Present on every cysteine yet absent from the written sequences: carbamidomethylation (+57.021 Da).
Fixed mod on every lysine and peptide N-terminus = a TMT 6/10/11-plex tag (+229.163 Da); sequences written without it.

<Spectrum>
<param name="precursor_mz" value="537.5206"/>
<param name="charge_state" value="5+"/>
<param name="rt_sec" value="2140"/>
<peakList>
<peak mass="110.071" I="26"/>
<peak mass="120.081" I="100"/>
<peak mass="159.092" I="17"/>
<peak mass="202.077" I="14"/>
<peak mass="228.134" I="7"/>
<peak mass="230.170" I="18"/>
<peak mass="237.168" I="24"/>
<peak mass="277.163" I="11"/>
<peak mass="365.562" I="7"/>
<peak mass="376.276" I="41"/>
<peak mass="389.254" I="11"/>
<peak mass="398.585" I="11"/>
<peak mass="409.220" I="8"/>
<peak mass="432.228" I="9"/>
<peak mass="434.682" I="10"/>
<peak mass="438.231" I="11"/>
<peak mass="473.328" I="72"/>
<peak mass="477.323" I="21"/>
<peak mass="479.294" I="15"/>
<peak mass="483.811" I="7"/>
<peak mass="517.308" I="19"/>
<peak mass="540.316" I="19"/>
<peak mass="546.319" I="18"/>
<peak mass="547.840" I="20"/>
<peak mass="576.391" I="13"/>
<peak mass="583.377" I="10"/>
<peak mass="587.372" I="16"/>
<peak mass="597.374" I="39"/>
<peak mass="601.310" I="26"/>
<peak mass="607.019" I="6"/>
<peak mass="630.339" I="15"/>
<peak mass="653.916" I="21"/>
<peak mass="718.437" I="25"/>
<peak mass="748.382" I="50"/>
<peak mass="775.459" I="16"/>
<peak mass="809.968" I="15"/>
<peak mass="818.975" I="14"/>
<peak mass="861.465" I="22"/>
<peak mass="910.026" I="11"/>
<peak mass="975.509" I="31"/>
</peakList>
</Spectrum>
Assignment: KLEHAGVIENSISFLNPK, probability 0.99
PTMs: only the fixed ones
Elemental formula: C114[13C]12H206N27[15N]3O33
Theoretical neutral mass: 2682.5677 Da
Explained intensity: 64%
Cleavages seen: 10 of 17
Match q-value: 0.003
Neutral mass: 2682.567 Da
Assignments:
  110.071 immonium H
  120.081 immonium F
  228.134 int(LN)
  230.170 tag ion
  237.168 y2++
  365.562 b6+++
  376.276 y1
  398.585 b7+++
  473.328 y2
  479.294 b9+++
  483.811 b4++
  517.308 b10+++
  546.319 b11+++
  547.840 b6++
  587.372 y3
  597.374 b7++
  653.916 b8++
  718.437 b9++
  775.459 b10++
  809.968 b11-H2O++
  818.975 b11++
  910.026 b13-H2O++

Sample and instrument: The sample was obtained from Chryseobacterium sp. P567. The sample: strain: WX1; material: cells; time: 24 h; medium: doxycycline degradation medium. The digesting enzyme was trypsin. MS2 spectra: HCD, acquired on Orbitrap Exploris 480.